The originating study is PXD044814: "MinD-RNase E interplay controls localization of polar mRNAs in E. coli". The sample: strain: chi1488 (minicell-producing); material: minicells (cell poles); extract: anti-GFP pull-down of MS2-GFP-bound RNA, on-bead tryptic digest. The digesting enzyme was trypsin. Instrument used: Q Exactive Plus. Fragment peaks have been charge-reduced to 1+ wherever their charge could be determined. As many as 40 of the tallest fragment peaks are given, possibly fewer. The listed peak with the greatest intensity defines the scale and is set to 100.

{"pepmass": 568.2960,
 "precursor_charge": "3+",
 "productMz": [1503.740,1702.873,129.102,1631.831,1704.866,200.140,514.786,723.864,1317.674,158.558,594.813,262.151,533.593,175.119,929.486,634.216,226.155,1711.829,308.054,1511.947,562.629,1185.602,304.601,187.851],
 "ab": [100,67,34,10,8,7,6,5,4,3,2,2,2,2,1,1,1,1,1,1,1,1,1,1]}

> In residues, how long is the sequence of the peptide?
It contains 15 residues.

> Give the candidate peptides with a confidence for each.
1. AKGEEGLTREQIESR | high, 99%

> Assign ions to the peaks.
{"y1": 175.119, "y2": 262.151, "y11": 1317.674, "y12^2+": 723.864, "y13": 1503.740, "y14": 1631.831, "b2": 200.140, "p": 1702.873}

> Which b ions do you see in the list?
b2.